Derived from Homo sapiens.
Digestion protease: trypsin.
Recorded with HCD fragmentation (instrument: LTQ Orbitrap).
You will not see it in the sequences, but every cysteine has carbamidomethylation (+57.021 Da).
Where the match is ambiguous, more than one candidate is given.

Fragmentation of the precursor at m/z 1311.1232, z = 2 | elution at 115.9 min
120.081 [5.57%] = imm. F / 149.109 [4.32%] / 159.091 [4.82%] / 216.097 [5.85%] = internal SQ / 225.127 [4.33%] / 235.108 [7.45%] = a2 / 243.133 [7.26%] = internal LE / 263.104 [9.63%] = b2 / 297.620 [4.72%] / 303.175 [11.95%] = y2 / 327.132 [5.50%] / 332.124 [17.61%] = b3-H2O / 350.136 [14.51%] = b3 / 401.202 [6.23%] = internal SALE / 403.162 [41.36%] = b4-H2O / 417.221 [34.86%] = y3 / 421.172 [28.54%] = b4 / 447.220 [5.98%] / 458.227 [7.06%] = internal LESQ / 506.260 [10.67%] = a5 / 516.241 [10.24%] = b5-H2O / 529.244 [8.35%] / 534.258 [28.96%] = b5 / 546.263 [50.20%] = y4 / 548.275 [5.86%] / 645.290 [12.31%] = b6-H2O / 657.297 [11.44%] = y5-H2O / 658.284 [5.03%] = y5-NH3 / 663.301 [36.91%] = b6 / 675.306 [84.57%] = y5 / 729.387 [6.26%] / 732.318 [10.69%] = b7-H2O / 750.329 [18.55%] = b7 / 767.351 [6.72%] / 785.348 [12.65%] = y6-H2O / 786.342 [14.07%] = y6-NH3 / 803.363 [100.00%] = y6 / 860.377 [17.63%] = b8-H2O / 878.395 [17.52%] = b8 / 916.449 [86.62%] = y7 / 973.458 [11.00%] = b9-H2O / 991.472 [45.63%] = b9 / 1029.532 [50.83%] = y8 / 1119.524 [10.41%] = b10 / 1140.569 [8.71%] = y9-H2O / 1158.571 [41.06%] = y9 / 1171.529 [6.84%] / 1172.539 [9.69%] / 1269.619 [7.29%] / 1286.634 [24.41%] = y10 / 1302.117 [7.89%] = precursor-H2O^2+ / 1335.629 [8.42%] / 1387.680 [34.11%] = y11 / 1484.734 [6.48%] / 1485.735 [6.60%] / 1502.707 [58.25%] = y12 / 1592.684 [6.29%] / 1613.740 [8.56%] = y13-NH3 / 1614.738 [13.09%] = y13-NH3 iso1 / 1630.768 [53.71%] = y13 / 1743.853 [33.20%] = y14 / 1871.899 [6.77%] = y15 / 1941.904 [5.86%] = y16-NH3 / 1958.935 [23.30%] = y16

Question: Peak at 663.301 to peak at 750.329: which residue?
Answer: The gap comes to 87.028. The residue that fits is serine (S), residue mass 87.032.

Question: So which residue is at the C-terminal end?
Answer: Residue: glutamine (Q).

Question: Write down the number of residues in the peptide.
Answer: Peptide length = 22 residues.

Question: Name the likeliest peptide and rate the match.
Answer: DFSALESQLQDTQELLQEENRQ (firm)